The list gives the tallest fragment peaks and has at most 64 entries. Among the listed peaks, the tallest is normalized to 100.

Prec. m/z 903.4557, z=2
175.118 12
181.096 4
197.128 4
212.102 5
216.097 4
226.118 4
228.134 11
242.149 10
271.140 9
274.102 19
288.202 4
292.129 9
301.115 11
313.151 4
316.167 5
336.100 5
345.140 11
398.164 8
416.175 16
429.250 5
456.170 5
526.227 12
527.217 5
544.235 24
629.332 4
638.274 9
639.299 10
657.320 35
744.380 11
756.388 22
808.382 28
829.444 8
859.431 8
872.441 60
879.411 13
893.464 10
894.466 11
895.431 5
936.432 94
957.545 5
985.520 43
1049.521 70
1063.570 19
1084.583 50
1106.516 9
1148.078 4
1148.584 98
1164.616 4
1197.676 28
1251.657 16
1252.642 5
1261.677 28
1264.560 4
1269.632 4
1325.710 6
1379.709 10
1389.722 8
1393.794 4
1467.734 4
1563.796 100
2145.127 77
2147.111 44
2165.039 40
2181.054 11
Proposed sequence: TGDAAQIVIGAGINM(ox)AMR with an M+1 precursor
Confidence in the match: highly likely, 90%
PTMs: oxidation on M15; Formula: C74H129N23O25S2; Monoisotopic mass: 1803.8971 Da; Bond coverage: 11 of 17; Neutral mass: 1804.897 Da (M+1 peak); Order not fixed by the main ion series: T1-D3, G12-I13, N14-M17
Ions assigned: 1148.584 [y11], 936.432 [y9], 1049.521 [y10], 872.441 [y9-64], 1084.583 [y11-64], 985.520 [y10-64], 657.320 [b7], 1261.677 [y12], 808.382 [y7], 1197.676 [y12-64], 544.235 [b6], 756.388 [b8], 274.102 [b3], 416.175 [b5], 879.411 [y8], 526.227 [b6-18], 175.118 [y1], 345.140 [b4], 228.134 [internal IN], 744.380 [y7-64], 639.299 [b7-18], 242.149 [internal QI], 271.140 [internal AAQ], 638.274 [y5], 1389.722 [y13], 398.164 [b5-18], 527.217 [b6-17]

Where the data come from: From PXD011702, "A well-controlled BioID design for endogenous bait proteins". Origin (species): Homo sapiens. The sample: strain: HCT116; material: cells; treatment: doxorubicin and biotin; dose: doxorubicin 1 µM; biotin 50 µM; time: 24 h; medium: McCoy's 5A with dialyzed FBS; extract: streptavidin enrichment of biotinylated proteins. Digestion was done with trypsin. Mass spectrometer: Q Exactive. Where isotope peaks gave a fragment's charge, it was converted to its singly charged m/z.